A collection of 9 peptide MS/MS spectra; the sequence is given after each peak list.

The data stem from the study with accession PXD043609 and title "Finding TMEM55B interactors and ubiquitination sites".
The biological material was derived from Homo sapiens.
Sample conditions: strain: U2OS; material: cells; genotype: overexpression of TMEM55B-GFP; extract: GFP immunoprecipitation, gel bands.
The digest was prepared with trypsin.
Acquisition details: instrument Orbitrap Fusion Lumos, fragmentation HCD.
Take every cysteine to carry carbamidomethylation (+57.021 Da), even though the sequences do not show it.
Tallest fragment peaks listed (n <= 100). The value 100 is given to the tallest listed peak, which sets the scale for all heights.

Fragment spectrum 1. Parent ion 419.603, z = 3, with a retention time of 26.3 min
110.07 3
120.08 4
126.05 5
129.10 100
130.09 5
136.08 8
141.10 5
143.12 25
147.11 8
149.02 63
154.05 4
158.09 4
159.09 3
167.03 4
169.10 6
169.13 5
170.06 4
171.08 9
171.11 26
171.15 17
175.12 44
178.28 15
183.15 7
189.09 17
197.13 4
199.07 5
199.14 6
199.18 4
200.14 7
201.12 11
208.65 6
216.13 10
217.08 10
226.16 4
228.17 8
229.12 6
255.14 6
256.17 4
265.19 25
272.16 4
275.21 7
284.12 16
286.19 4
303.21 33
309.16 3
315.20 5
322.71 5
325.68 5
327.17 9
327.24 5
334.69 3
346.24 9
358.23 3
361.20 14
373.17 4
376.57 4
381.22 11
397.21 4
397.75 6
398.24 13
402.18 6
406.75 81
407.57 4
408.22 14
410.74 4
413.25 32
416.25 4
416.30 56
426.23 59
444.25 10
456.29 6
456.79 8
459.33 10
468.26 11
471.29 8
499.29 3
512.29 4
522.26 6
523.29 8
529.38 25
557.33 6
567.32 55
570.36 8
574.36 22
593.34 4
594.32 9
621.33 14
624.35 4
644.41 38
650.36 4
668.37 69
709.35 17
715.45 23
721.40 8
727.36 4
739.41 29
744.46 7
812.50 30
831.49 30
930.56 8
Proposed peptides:
1. VKVVSGIDLAKK (90%)
Formula: C57H105N15O16; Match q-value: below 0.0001; From protein: E3 ubiquitin-protein ligase NEDD4-like (NEDD4L, Q96PU5); Residues whose order the peaks leave open: V1-K2
Peak annotations:
mz,ion
129.10,y1-H2O
130.09,y1-NH3
147.11,y1
228.17,b2
275.21,y2
327.24,b3
346.24,y3
416.25,y8++
459.33,y4
557.33,y5-NH3
570.36,b6
574.36,y5
744.46,y7
831.49,y8
930.56,y9

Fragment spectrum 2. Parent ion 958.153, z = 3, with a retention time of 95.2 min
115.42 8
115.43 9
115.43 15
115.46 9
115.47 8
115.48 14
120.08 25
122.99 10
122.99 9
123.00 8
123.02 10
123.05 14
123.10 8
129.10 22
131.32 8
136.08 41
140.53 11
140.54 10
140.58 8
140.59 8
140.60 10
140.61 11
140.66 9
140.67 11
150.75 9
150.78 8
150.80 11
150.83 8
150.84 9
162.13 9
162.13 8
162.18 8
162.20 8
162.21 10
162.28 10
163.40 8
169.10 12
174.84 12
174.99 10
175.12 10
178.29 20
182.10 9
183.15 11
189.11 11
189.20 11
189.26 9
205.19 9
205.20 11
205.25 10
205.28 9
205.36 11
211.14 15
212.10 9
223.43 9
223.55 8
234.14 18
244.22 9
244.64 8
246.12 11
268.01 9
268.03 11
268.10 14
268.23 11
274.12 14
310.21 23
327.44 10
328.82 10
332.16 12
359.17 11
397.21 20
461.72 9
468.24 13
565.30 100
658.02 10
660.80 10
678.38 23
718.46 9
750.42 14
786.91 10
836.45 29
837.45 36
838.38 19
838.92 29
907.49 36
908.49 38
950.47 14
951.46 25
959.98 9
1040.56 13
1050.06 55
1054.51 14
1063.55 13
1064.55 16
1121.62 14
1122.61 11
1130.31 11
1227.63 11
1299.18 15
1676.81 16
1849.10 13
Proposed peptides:
1. FMKTEEAIIYSYGFATIASAIPAYSK (90%)
Formula: C135H202N28O39S; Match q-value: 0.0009; From protein: Serine palmitoyltransferase 1 (SPTLC1, O15269); Residues whose order the peaks leave open: F1-I8, Y10-A15, T16-I17, S19-A20, S25-K26
Peak annotations:
mz,ion
120.08,immonium F
129.10,y1-H2O
136.08,immonium Y
234.14,y2
332.16,int. PAY
397.21,y3
468.24,y4
565.30,y5
678.38,y6
836.45,y8
907.49,y9
908.49,y9 iso1
950.47,b8
1063.55,b9
1064.55,b9 iso1
1121.62,y11

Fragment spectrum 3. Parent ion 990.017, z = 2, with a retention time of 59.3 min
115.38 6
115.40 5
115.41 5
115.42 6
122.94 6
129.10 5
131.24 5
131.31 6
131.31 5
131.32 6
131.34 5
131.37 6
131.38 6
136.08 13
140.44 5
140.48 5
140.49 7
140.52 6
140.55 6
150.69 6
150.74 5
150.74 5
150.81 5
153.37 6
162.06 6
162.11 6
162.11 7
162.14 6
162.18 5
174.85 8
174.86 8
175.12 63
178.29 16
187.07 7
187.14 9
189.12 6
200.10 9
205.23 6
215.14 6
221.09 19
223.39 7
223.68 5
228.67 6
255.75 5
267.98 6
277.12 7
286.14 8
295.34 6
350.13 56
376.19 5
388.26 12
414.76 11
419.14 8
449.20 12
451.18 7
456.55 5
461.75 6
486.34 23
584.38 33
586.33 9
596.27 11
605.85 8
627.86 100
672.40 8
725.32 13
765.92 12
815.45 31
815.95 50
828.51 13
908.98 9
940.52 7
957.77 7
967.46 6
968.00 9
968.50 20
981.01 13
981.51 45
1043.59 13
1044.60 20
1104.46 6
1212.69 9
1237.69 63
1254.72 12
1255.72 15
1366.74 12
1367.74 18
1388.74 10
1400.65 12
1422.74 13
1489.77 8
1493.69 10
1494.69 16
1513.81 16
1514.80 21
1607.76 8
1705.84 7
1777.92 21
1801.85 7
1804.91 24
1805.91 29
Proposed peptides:
1. YGEVFEPTVERGELVVR (99%)
Formula: C89H139N23O28; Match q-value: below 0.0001; From protein: Tyrosine-protein kinase receptor UFO (AXL, P30530); Residues whose order the peaks leave open: Y1-G2, P7-E10, G12-E13, L14-V15
Peak annotations:
mz,ion
136.08,immonium Y
175.12,y1
187.07,int. GE
221.09,b2
277.12,int. FE
286.14,int. GEV
350.13,b3
376.19,int. EVF
449.20,b4
486.34,y4
596.27,b5
627.86,y11++
672.40,y6
725.32,b6
765.92,y13++
815.45,y14++
815.95,y14++ iso1
828.51,y7
940.52,y8-NH3
981.01,prec-H2O++
981.51,prec-NH3++
1237.69,y11-NH3
1254.72,y11
1255.72,y11 iso1
1366.74,y12-NH3
1367.74,y12-NH3 iso1
1493.69,b13
1494.69,b13 iso1
1513.81,y13-NH3
1514.80,y13-NH3 iso1
1705.84,b15
1804.91,b16
1805.91,b16 iso1

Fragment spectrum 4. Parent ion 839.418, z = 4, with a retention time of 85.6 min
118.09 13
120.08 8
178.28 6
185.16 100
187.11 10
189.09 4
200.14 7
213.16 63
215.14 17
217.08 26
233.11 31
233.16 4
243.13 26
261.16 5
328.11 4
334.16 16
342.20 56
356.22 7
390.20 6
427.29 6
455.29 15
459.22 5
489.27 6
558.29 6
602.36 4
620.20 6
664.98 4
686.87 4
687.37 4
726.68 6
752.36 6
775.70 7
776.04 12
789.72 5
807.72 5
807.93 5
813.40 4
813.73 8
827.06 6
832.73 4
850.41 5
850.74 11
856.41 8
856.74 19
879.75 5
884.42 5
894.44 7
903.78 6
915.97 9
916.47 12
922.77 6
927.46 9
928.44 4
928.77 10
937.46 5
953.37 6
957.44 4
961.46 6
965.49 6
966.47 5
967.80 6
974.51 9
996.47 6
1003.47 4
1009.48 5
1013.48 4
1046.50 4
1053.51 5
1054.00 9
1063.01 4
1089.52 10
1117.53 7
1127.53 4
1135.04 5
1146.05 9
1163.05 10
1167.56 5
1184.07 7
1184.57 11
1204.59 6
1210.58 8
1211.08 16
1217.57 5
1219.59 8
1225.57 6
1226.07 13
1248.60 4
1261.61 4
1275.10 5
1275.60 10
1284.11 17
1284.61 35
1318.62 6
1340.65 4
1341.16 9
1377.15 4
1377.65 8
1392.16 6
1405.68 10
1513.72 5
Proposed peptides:
1. VIELFSVCTNEDPKDRPSAAHIVEALETDV (90%)
Formula: C145H232N38O51S; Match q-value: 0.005; From protein: Lymphokine-activated killer T-cell-originated protein kinase (PBK, Q96KB5); Residues whose order the peaks leave open: V1-I2, S6-V7, C8-D12, P13-H21, I22-E27
Peak annotations:
mz,ion
118.09,y1
120.08,immonium F
185.16,a2
213.16,b2
233.11,y2
334.16,y3
342.20,b3
356.22,int. IEL
390.20,int. ELF
427.29,a4
455.29,b4
602.36,b5
789.72,b21+++
856.41,y23+++
856.74,y23+++ iso1
974.51,y18++
1184.07,b21++
1184.57,b21++ iso1
1275.10,y23-H2O++
1275.60,b11-NH3
1284.11,y23++
1284.61,y23++ iso1
1377.15,y25++
1377.65,y25++ iso1

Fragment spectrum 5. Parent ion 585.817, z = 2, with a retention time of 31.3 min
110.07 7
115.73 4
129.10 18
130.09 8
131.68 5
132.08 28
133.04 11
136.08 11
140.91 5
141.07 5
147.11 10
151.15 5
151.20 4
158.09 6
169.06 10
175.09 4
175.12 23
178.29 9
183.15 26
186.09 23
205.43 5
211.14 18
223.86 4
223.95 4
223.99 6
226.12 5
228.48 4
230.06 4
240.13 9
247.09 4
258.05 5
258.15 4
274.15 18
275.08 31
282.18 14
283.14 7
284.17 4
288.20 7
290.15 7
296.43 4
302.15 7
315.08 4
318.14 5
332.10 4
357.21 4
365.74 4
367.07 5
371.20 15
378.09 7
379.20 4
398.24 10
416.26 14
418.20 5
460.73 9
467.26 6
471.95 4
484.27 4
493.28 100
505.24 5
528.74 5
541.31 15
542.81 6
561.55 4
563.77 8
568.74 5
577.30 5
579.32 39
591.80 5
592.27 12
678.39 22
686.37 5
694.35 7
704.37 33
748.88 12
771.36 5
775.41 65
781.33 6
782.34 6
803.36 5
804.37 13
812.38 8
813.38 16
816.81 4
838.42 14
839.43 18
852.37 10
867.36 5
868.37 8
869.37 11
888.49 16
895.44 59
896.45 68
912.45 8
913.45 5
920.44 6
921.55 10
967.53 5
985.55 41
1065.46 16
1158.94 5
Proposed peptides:
1. ANPLAYGISHK (99%)
Formula: C53H83N15O15; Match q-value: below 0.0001; From protein: Activating signal cointegrator 1 complex subunit 3 (ASCC3, Q8N3C0); Residues whose order the peaks leave open: A1-N2, G7-I8
Peak annotations:
mz,ion
110.07,immonium H
129.10,y1-H2O
130.09,y1-NH3
136.08,immonium Y
147.11,y1
158.09,a2
169.06,b2-NH3
186.09,b2
240.13,int. GIS-H2O
258.15,int. GIS
282.18,int. PLA
283.14,b3
284.17,y2
371.20,y3
379.20,b4-NH3
467.26,b5
484.27,y9-H2O++
493.28,y9++
541.31,y5
577.30,prec-NH3++
686.37,y6-H2O
704.37,y6
775.41,y7
888.49,y8
967.53,y9-H2O
985.55,y9

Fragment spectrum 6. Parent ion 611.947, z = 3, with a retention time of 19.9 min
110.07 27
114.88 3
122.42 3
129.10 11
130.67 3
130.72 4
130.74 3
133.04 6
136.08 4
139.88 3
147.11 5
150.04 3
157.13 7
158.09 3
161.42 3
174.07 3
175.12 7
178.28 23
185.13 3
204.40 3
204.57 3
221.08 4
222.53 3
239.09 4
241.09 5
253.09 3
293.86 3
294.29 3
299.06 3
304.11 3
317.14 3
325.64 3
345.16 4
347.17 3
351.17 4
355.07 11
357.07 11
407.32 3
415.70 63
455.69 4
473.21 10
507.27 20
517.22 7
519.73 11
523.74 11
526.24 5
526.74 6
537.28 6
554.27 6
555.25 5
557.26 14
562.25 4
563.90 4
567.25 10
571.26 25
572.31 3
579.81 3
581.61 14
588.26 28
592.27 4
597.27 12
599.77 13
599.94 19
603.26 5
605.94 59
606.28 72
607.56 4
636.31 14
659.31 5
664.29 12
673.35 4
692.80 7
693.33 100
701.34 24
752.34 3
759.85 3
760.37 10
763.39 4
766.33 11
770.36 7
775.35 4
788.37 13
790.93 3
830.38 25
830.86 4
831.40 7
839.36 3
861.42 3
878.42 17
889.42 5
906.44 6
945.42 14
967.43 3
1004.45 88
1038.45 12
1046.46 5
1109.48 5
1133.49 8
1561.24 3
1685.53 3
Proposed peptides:
1. CRAEALSTDHGEGFQR (99%)
Formula: C74H116N26O27S; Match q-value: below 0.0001; From protein: Sialidase-3 (NEU3, Q9UQ49); Residues whose order the peaks leave open: C1-R2, A3-E4
Peak annotations:
mz,ion
110.07,immonium H
133.04,a1
157.13,int. AL-CO
158.09,y1-NH3
175.12,y1
185.13,int. AL
253.09,int. DH
304.11,int. STD
317.14,b2
347.17,y6++
351.17,b6++
415.70,y7++
473.21,y8++
507.27,y4
517.22,b4
523.74,y9++
562.25,b10-H2O++
567.25,y10++
571.26,b10++
588.26,b5
599.77,b11++
605.94,prec-H2O+++
606.28,prec-NH3+++
636.31,y5
659.31,y12++
664.29,b12++
673.35,a6
692.80,b13++
693.33,y6
701.34,b6
760.37,a7
766.33,b14++
770.36,b7-H2O
788.37,b7
830.38,y7
861.42,a8
889.42,b8
945.42,y8
1004.45,b9
1046.46,y9
1133.49,y10

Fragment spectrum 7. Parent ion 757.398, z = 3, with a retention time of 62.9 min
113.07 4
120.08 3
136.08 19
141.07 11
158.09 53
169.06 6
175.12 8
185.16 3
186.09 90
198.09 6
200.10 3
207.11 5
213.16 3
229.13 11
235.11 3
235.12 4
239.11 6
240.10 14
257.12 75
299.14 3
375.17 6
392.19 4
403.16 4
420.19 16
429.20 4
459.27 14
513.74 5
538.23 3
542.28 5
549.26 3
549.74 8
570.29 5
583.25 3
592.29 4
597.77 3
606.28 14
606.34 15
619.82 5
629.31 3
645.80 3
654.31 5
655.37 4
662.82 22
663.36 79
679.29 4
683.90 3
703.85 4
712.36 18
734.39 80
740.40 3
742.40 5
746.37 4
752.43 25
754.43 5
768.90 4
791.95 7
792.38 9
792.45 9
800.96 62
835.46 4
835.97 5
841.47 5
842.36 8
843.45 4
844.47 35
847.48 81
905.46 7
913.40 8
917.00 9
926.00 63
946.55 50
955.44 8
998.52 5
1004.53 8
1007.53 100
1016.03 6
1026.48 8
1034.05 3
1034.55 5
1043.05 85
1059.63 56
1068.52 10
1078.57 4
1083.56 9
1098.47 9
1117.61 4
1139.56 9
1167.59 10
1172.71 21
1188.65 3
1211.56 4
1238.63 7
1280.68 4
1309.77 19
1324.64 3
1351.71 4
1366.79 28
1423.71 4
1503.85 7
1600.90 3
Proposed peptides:
1. NAAYYSPHGHILVLAGFGNLR (99%)
Formula: C105H156N30O27; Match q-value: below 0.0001; From protein: Eukaryotic translation initiation factor 2A (EIF2A, Q9BY44); Residues whose order the peaks leave open: G18-L20
Peak annotations:
mz,ion
120.08,immonium F
136.08,immonium Y
158.09,a2
169.06,b2-NH3
175.12,y1
185.16,int. LV-CO
186.09,b2
207.11,int. AY-CO
213.16,int. LV
229.13,a3
235.11,int. AY
235.12,int. PH
239.11,b3-H2O
240.10,b3-NH3
257.12,b3
392.19,a4
403.16,b4-NH3
420.19,b4
429.20,int. PHGH
459.27,y4
542.28,int. PHGHI
549.74,b10++
583.25,b5
597.77,b11-NH3++
606.28,b11++
606.34,y5
654.31,b12-NH3++
655.37,int. PHGHIL
662.82,b12++
663.36,y6
683.90,y13++
703.85,b13-NH3++
712.36,b13++
734.39,y7
752.43,y14++
768.90,b14++
800.96,y15++
835.46,y16-H2O++
835.97,y16-NH3++
844.47,y16++
847.48,y8
917.00,y17-H2O++
926.00,y17++
946.55,y9
998.52,y18-H2O++
1007.53,y18++
1034.05,y19-H2O++
1034.55,y19-NH3++
1043.05,y19++
1059.63,y10
1078.57,y20++
1098.47,b10
1172.71,y11
1211.56,b11
1309.77,y12
1324.64,b12
1366.79,y13
1423.71,b13
1503.85,y14
1600.90,y15

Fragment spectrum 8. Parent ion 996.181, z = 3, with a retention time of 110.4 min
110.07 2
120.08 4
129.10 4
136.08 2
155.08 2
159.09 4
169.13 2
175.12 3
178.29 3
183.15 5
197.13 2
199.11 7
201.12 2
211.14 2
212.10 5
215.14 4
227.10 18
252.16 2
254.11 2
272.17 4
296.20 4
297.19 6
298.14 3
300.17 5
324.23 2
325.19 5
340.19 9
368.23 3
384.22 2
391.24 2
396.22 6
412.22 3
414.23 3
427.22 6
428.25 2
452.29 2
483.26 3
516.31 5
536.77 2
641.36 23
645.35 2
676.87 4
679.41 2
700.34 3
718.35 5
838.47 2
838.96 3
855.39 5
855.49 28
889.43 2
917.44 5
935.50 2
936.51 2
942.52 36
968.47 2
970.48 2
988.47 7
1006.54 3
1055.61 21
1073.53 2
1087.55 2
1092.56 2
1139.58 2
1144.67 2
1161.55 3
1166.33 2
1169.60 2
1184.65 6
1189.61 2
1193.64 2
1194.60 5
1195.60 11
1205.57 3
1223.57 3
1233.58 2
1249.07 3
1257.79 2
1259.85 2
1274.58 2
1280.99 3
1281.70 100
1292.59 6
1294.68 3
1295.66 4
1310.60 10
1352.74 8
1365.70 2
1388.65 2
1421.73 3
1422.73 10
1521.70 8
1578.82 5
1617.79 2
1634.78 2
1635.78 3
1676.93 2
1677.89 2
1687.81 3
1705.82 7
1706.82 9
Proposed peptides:
1. WLSSPFPSSSFSPGGLAPEISPLEVLER (99%)
Formula: C138H208N32O42; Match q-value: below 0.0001; From protein: Interleukin-2 receptor subunit beta (IL2RB, P14784); Residues whose order the peaks leave open: W1-L2, S3-F6, P7-F11, P13-G15, P22-L23, V25-E27
Peak annotations:
mz,ion
120.08,immonium F
155.08,int. PG
159.09,immonium W
175.12,y1
183.15,int. PL-CO
199.11,int. PE-CO
201.12,int. LS
211.14,int. PL
212.10,int. PGG
227.10,int. PE
272.17,a2
298.14,int. APE
300.17,b2
325.19,int. PGGL
340.19,int. PEI
396.22,int. PGGLA
427.22,int. PEIS
428.25,y7++
516.31,y4
641.36,y11++
645.35,y5
676.87,y12++
700.34,b6-H2O
718.35,b6
838.47,y7-NH3
838.96,y16++
855.49,y7
942.52,y8
1055.61,y9
1184.65,y10
1205.57,b11-H2O
1223.57,b11
1281.70,y11
1292.59,b12-H2O
1310.60,b12
1352.74,y12
1521.70,b15
1634.78,b16
1635.78,b16 iso1
1676.93,y16
1687.81,b17-H2O
1705.82,b17
1706.82,b17 iso1

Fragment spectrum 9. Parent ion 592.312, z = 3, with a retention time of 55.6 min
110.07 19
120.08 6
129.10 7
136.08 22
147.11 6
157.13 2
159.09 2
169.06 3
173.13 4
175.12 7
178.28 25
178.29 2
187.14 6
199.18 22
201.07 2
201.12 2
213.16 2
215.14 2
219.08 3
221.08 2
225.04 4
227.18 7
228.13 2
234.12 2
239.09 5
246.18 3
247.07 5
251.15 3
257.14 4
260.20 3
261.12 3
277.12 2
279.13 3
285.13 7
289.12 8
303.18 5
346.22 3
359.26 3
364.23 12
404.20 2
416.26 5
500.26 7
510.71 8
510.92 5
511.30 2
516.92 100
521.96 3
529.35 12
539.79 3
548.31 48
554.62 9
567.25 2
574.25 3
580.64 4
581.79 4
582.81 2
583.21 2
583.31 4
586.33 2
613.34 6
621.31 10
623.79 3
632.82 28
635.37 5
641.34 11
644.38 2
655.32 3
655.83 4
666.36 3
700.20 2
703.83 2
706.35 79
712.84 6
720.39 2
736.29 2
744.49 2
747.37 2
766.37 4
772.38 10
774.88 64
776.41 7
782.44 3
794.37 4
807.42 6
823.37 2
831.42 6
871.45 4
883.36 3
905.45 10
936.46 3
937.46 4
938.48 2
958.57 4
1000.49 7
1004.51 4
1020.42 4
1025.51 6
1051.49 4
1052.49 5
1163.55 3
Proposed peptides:
1. LIHFGERDYDILAGR (99%)
Formula: C80H123N23O23; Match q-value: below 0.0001; From protein: Teneurin-3 (TENM3, Q9P273); Residues whose order the peaks leave open: G5-E6, R7-Y9, A13-G14
Peak annotations:
mz,ion
110.07,immonium H
120.08,immonium F
136.08,immonium Y
175.12,y1
199.18,a2
227.18,b2
251.15,int. IH
257.14,int. HF-CO
285.13,int. HF
303.18,y3
346.22,b3-H2O
364.23,b3
416.26,y4
511.30,b4
516.92,y13+++
529.35,y5
539.79,y9++
554.62,y14+++
623.79,b10++
632.82,y11++
644.38,y6
706.35,y12++
766.37,y13-NH3++
774.88,y13++
831.42,y14++